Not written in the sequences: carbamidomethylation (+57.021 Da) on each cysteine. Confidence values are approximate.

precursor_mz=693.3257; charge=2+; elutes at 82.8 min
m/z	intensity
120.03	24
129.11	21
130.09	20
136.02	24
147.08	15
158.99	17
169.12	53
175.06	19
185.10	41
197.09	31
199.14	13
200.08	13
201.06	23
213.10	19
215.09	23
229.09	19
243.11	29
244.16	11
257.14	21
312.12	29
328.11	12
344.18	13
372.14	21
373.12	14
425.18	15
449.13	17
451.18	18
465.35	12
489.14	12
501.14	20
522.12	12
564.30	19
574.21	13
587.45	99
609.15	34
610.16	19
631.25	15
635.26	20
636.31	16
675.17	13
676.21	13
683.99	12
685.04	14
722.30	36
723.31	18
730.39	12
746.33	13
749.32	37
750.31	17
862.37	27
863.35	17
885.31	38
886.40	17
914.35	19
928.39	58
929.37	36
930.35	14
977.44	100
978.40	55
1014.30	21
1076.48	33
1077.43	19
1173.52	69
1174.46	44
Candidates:
1) [Gln->pyro-Glu]-QFIEYLCTNSK (prob. 98%)
Calculated mass: 1384.6333 Da
Error: +2.6 ppm
Matched intensity: 21%
Bond coverage: 7 of 10
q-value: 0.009
Measured neutral mass: 1384.637 Da
Annotation: y7 at 885.31 | y6 at 722.30 | y5 at 609.15 | Imm-F at 120.03 | Imm-Y at 136.02 | y1-H2O at 129.11 | y8 at 1014.30 | b3 at 372.14 | b4 at 501.14 | y9²⁺ at 564.30 | y6 isotope at 723.31 | y4 at 449.13 | y7 isotope at 886.40 | y1 at 147.08 | a3 at 344.18

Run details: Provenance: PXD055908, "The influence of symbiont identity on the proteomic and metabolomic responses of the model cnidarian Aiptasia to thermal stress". The sample is from Exaiptasia diaphana. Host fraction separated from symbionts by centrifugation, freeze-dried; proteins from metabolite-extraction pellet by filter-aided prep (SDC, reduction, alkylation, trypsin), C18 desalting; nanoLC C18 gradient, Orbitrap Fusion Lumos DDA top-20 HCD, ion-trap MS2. Recorded for this sample: material: host tissue fraction (symbionts removed). Enzymatic digestion was performed using trypsin. Precursors were fragmented using HCD; instrument: Orbitrap Fusion Lumos. Fragment tolerance: 0.5 m/z.